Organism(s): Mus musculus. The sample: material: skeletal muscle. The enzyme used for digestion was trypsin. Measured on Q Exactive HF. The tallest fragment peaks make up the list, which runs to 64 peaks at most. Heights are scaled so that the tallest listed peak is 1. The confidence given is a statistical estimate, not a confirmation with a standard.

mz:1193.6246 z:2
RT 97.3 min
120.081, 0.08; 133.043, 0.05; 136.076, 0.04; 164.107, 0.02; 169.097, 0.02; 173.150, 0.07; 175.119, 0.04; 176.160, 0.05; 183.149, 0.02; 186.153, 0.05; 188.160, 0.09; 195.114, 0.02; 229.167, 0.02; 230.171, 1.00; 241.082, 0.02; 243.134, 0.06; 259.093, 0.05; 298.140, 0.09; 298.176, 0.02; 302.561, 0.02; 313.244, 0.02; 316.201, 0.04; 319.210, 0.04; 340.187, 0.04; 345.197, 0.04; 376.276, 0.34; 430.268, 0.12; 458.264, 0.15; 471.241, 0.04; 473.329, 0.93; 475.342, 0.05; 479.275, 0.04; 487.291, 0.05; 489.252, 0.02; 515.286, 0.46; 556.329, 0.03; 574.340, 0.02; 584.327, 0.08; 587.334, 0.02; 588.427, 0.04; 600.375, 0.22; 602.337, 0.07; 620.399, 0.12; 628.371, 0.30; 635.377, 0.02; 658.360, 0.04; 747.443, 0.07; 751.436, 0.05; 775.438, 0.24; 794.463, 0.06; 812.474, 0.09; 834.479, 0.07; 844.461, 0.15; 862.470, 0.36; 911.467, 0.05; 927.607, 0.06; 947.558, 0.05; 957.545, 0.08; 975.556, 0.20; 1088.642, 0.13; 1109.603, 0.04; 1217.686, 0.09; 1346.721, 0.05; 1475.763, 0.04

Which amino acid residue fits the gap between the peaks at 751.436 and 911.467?
The interval measures 160.031 and matches cysteine (C) with carbamidomethylation, residue mass 160.031.

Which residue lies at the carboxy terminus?
Lysine, i.e. K.

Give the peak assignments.
120.081 -> immonium F, 133.043 -> immonium C(cam), 230.171 -> intact tag, 241.082 -> int. EE-18, 243.134 -> int. LE, 259.093 -> int. EE, 376.276 -> y1, 430.268 -> a2, 458.264 -> b2, 473.329 -> y2, 487.291 -> a3, 515.286 -> b3, 600.375 -> a4, 620.399 -> y3, 628.371 -> b4, 747.443 -> a5, 751.436 -> y4, 775.438 -> b5, 834.479 -> a6, 844.461 -> b6-18, 862.470 -> b6, 911.467 -> y5, 947.558 -> a7, 957.545 -> b7-18, 975.556 -> b7, 1088.642 -> b8, 1217.686 -> b9, 1346.721 -> b10, 1475.763 -> b11

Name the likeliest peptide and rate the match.
- [TMT6plex]-PMGIFSILEEEC[Carbamidomethyl]MFPK[TMT6plex]	99%

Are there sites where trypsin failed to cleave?
No missed cleavages.

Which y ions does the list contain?
y1, y2, y3, y4 and y5.

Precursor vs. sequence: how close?
theoretical_mz=1193.6167; error=+6.6 ppm.